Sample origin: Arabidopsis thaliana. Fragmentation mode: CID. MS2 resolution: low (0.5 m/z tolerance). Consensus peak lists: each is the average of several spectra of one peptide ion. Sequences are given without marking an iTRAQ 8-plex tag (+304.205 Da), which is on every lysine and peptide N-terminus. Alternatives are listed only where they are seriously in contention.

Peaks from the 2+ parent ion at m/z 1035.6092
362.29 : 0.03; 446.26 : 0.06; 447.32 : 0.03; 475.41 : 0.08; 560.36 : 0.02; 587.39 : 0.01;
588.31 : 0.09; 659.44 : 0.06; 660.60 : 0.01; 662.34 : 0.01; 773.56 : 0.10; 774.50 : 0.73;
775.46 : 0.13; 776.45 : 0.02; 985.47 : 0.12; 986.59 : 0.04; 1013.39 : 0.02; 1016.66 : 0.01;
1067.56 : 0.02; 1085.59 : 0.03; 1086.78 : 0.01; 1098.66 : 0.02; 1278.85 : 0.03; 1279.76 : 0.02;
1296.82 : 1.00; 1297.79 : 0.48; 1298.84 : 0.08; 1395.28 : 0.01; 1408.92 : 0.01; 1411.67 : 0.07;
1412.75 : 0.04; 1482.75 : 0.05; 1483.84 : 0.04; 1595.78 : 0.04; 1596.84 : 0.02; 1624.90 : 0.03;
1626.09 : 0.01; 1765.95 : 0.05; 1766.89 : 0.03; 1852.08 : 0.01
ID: GLLADPTLPLLTDSALR (secure)
Modifications: only the fixed ones | Elemental formula: C86[13C]7H160N23[15N]O28 | Calculated monoisotopic mass: 2069.2039 Da | Backbone bonds with an ion: 8 of 16 | Source protein: Chloroplastic import inner membrane translocase subunit HP30-2 (HP30-2, Q9FLT9) | Order not fixed by the main ion series: P6-L8, P9-L11, T12-D13, S14-R17
Marked peaks:
- y12+, 1296.82
- b5+, 774.50
- y12+ iso1, 1297.79
- y9+, 985.47
- b3+, 588.31
- b2+, 475.41
- y13+, 1411.67
- b4+, 659.44
- y4+, 446.26
- b15-NH3+, 1765.95
- y14+, 1482.75
- y9+ iso1, 986.59
- y14+ iso1, 1483.84
- y15+, 1595.78
- y13+ iso1, 1412.75
- b15-NH3+ iso1, 1766.89
- b13+, 1624.90
- b8+, 1085.59
- b1+, 362.29
- y15+ iso1, 1596.84
- a3+, 560.36
- b8-H2O+, 1067.56
- b11+, 1408.92
- b13+ iso1, 1626.09
- b4+ iso1, 660.60
- b8+ iso1, 1086.78
- y6+, 662.34